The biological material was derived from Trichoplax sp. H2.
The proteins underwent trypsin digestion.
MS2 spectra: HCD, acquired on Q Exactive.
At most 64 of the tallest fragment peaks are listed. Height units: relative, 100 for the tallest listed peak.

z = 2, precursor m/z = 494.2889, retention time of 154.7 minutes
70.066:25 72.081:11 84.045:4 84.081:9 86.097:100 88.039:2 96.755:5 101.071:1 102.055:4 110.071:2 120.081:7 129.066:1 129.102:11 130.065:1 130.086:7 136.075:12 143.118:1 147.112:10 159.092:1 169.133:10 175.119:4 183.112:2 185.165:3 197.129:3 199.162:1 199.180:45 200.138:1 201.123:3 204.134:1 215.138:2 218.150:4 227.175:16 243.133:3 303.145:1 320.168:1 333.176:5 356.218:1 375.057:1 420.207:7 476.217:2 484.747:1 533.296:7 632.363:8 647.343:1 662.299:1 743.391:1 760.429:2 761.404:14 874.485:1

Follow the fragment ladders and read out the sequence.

A neutral mass of 986.563 Da follows from the precursor at m/z 494.2889 with charge 2+.

In the y series, reading runs from the C-terminus and begins at water plus a proton (19.018):
y1 147.112: +128.094 = K
y(n) 333.176: +186.064 = possibly W, or A + D, or E + G
y(n) 420.207: +87.031 = S
y(n) 533.296: +113.089 = L/I
y(n) 632.363: +99.067 = V
y(n) 761.404: +129.041 = E
y(n) 874.485: +113.081 = L/I
From the last y ion up to MH+: 113.09 = L/I

Start at 1.007 (a proton) and follow the b series from the N-terminus:
b2 227.175: +226.168 = possibly L/I + L/I
b3 356.218: +129.043 = E

Putting the steps together: LLEVLS[186.064]K. This is not a full sequence. I and L are not distinguished.

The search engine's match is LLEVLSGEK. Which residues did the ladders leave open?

The gap of 186.064 is GE, calculated 186.064.
The peptide's calculated mass is 986.565 Da.

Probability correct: 99%
Matched peaks:
mz,ion
86.097,immonium L/I
199.180,a2
227.175,b2
761.404,y7
72.081,immonium V
129.102,y1-H2O
147.112,y1
84.081,immonium K-NH3
632.363,y6
533.296,y5
130.086,y1-NH3
420.207,y4
333.176,y3
84.045,immonium E-H2O
102.055,immonium E
201.123,internal-LS
243.133,internal-LE
215.138,internal-LE-CO
183.112,internal-LS-H2O
743.391,y7-H2O
356.218,b3
874.485,y8